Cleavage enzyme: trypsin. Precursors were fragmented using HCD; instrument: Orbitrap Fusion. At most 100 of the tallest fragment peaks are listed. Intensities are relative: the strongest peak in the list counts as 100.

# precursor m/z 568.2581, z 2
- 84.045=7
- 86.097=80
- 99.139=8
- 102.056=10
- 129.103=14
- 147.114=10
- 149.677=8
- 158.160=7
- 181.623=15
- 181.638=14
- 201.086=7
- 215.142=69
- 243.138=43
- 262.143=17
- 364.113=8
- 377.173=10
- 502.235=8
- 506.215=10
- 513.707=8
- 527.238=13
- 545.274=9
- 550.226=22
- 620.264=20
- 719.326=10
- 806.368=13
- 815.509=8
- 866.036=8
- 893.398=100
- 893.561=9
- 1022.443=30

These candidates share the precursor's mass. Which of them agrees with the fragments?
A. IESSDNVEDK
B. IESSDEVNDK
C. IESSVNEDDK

IESSVNEDDK, option C. Matched b and y ions stand at 7 for A, 7 for B and 10 for C.

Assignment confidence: firm, 99%
Assigned peaks: y1 (147.11), y2 (262.14), y3 (377.17), y4 (506.22), y5 (620.26), y6 (719.33), y7 (806.37), y8 (893.40), y9 (1022.44), b2 (243.14), y1-H2O (129.10), a2 (215.14), imm(E-H2O) (84.05), imm(L/I) (86.10), imm(E) (102.06)